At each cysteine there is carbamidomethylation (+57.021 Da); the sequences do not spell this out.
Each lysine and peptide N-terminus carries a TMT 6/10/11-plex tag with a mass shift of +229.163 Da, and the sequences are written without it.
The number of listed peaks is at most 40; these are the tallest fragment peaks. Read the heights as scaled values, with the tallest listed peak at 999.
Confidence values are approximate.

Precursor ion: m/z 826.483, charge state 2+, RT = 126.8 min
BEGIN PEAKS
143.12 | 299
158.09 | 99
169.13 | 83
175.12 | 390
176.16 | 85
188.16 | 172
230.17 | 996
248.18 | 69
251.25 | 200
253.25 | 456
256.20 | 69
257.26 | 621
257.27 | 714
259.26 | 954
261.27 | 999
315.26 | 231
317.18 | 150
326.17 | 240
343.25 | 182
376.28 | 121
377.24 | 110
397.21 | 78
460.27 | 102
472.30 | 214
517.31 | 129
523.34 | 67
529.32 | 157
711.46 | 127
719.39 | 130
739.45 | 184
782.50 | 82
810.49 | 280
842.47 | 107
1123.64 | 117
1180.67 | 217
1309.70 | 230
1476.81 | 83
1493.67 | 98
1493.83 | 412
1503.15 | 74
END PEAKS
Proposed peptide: not identified
Observed mass: 1650.951 Da

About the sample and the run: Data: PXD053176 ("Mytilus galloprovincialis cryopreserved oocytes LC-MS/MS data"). Sample origin: Mytilus galloprovincialis. Recorded for this sample: material: oocytes; multiplexed conditions: seawater control, DMSO 1.5 M, ethylene glycol 1.5 M, each cryoprotectant with flash freezing or monitored slow freezing; fraction: 4. Digestion enzyme: trypsin. The mass spectrometer used for acquisition was LTQ Orbitrap Elite.